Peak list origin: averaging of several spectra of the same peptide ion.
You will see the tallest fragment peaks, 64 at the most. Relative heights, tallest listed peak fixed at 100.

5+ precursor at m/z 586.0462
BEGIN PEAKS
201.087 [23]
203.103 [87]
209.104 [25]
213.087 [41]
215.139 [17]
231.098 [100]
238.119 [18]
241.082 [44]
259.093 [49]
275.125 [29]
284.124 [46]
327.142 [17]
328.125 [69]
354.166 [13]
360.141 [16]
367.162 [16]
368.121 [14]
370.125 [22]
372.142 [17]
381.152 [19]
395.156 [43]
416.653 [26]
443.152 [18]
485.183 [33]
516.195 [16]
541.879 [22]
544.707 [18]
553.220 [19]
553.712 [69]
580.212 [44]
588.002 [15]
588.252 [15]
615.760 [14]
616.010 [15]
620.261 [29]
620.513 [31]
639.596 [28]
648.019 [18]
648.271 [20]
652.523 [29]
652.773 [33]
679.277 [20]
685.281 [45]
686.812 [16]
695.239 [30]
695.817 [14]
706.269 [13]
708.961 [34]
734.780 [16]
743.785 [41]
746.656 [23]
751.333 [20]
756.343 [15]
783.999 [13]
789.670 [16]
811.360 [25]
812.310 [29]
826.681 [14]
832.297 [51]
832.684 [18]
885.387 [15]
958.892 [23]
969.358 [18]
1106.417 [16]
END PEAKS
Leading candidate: EATEEELAHGHVHGAHDHHHDHDHDG [99%]
Formula: C120H164N44O44
Protein: FKBP-type peptidyl-prolyl cis-trans isomerase SlyD (slyD, P0A9K9)
Taxon: Escherichia coli
Fragment assignments:
BEGIN PEAKS
201.087 [23] (b2)
203.103 [87] (internal TE-CO)
209.104 [25] (internal AH)
213.087 [41] (internal TE-H2O)
215.139 [17] (?)
231.098 [100] (internal TE)
238.119 [18] (?)
241.082 [44] (internal EE-H2O)
259.093 [49] (internal EE)
275.125 [29] (internal HH)
284.124 [46] (b3-H2O)
327.142 [17] (?)
328.125 [69] (y3)
354.166 [13] (?)
360.141 [16] (internal TEE)
367.162 [16] (?)
368.121 [14] (internal DHD)
370.125 [22] (?)
372.142 [17] (?)
381.152 [19] (internal GAHD)
395.156 [43] (?)
416.653 [26] (y7(2+))
443.152 [18] (y4)
485.183 [33] (y8(2+))
516.195 [16] (?)
541.879 [22] (y14(3+))
544.707 [18] (y9-H2O(2+))
553.220 [19] (?)
553.712 [69] (y9(2+))
580.212 [44] (y5)
588.002 [15] (?)
588.252 [15] (?)
615.760 [14] (?)
616.010 [15] (?)
620.261 [29] (?)
620.513 [31] (?)
639.596 [28] (y17(3+))
648.019 [18] (?)
648.271 [20] (?)
652.523 [29] (?)
652.773 [33] (?)
679.277 [20] (?)
685.281 [45] (y18(3+))
686.812 [16] (?)
695.239 [30] (y6)
695.817 [14] (?)
706.269 [13] (y12-H2O(2+))
708.961 [34] (y19(3+))
734.780 [16] (y13-H2O(2+))
743.785 [41] (y13(2+))
746.656 [23] (y20(3+))
751.333 [20] (?)
756.343 [15] (?)
783.999 [13] (?)
789.670 [16] (y21(3+))
811.360 [25] (?)
812.310 [29] (y14(2+))
826.681 [14] (?)
832.297 [51] (y7)
832.684 [18] (y22(3+))
885.387 [15] (?)
958.892 [23] (y17(2+))
969.358 [18] (y8)
1106.417 [16] (y9)
END PEAKS

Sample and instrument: organism=Escherichia coli. Frag. method: HCD.